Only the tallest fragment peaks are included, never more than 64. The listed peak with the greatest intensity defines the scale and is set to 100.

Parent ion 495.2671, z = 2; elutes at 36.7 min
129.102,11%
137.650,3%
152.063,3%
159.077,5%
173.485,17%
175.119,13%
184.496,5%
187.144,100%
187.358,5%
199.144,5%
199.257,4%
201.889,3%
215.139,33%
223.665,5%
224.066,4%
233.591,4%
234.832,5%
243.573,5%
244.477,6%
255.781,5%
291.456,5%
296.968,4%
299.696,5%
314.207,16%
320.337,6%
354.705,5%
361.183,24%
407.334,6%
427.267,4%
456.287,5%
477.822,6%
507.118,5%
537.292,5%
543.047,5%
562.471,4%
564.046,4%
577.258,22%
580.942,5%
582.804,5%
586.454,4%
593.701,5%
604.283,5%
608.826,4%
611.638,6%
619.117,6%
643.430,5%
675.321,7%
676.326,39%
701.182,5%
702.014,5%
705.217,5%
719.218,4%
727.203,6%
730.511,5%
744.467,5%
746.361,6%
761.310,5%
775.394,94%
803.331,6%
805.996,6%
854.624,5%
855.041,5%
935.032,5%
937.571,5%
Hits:
- TIVVTDGER, firm
Modified residues: none | Monoisotopic mass: 988.5189 Da | Error: +0.7 ppm | Explained intensity: 55% | Cleavages seen: 5 of 8 | Neutral mass: 988.520 Da | Order not fixed by the main ion series: T1-I2, T5-D6, G7-E8
Marked peaks:
129.102,11% [unknown]
137.650,3% [unknown]
152.063,3% [unknown]
159.077,5% [unknown]
173.485,17% [unknown]
175.119,13% [y1]
184.496,5% [unknown]
187.144,100% [a2]
187.358,5% [unknown]
199.144,5% [internal VV]
199.257,4% [unknown]
201.889,3% [unknown]
215.139,33% [b2]
223.665,5% [unknown]
224.066,4% [unknown]
233.591,4% [unknown]
234.832,5% [unknown]
243.573,5% [unknown]
244.477,6% [unknown]
255.781,5% [unknown]
291.456,5% [unknown]
296.968,4% [unknown]
299.696,5% [unknown]
314.207,16% [b3]
320.337,6% [unknown]
354.705,5% [unknown]
361.183,24% [y3]
407.334,6% [unknown]
427.267,4% [unknown]
456.287,5% [unknown]
477.822,6% [unknown]
507.118,5% [unknown]
537.292,5% [unknown]
543.047,5% [unknown]
562.471,4% [unknown]
564.046,4% [unknown]
577.258,22% [y5]
580.942,5% [unknown]
582.804,5% [unknown]
586.454,4% [unknown]
593.701,5% [unknown]
604.283,5% [unknown]
608.826,4% [unknown]
611.638,6% [unknown]
619.117,6% [unknown]
643.430,5% [unknown]
675.321,7% [unknown]
676.326,39% [y6]
701.182,5% [unknown]
702.014,5% [unknown]
705.217,5% [unknown]
719.218,4% [unknown]
727.203,6% [unknown]
730.511,5% [unknown]
744.467,5% [unknown]
746.361,6% [unknown]
761.310,5% [unknown]
775.394,94% [y7]
803.331,6% [unknown]
805.996,6% [unknown]
854.624,5% [unknown]
855.041,5% [unknown]
935.032,5% [unknown]
937.571,5% [unknown]

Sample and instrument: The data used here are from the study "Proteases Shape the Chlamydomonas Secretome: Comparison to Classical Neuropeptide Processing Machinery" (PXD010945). The sample under study is from Chlamydomonas reinhardtii. Conditions of this sample: material: soluble secretome of mating gametes; extract: SDS-PAGE gel slice, tryptic digest. Cleavage enzyme: trypsin. Mass spectrometer used: Orbitrap Fusion.